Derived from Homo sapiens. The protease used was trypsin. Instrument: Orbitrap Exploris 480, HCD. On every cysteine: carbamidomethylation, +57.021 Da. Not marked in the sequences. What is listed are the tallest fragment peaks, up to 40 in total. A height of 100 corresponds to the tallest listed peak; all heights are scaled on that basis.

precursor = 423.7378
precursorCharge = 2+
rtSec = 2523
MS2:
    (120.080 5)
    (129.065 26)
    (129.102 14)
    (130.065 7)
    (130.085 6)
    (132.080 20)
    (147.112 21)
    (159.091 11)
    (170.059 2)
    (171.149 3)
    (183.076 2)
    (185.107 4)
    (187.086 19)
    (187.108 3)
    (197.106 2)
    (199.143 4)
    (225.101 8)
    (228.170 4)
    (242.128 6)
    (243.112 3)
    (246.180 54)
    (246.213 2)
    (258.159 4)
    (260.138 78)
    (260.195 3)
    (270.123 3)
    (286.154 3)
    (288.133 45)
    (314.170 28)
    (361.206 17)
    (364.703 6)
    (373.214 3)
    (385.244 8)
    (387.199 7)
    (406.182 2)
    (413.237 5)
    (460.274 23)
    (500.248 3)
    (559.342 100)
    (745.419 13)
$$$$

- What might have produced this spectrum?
  TWVVDVK (prob. 0.99)

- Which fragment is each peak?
  147.11 → y1
246.18 → y2
361.21 → y3
460.27 → y4
559.34 → y5
745.42 → y6
373.21 → y6 2+
288.13 → b2
387.20 → b3
129.10 → y1-H2O
130.09 → y1-NH3
228.17 → y2-H2O
364.70 → y6-NH3 2+
270.12 → b2-H2O
260.14 → a2
171.15 → internal VV-CO
199.14 → internal VV
258.16 → internal WV-CO
286.15 → internal WV
314.17 → internal VVD
413.24 → internal VVDV
500.25 → internal WVVD
159.09 → imm W